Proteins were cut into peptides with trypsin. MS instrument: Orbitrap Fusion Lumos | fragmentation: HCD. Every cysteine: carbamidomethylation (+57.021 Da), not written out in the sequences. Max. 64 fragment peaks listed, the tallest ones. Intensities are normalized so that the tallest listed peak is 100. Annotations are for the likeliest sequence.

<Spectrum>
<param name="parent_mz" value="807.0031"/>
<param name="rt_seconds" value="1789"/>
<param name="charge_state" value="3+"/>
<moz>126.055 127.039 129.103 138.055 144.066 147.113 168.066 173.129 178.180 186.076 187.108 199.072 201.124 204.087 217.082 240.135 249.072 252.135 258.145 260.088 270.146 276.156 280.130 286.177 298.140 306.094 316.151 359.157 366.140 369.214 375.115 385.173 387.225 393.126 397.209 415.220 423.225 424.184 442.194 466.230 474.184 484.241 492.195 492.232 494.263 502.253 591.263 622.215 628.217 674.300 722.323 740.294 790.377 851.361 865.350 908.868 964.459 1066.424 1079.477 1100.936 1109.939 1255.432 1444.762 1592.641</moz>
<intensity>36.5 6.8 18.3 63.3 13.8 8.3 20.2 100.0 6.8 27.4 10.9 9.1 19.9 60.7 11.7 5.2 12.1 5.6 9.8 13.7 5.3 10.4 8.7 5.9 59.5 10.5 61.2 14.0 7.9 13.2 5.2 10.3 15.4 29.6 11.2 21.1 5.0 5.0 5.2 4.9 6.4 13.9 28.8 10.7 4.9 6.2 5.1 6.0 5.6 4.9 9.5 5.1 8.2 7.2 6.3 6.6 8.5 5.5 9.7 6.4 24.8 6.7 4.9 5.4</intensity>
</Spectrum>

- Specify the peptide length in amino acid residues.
  The peptide is 21 residues long.

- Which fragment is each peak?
  a2 (173.129), y19^2 (1109.939), b2 (201.124), y1-H2O (129.103), y4 (492.232), y2 (276.156), y2-H2O (258.145), y9 (1079.477), y6 (722.323), y1 (147.113), y7 (851.361), y15^2 (908.868), y19-H2O^2 (1100.936), y14^2 (865.350), y18^2 (1066.424), y13 (1592.641), b3-H2O (270.146), y19^3 (740.294)

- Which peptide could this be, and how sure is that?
  - TVSGEESHCESHDLETESEQ[+0.9840]K - firm, 99%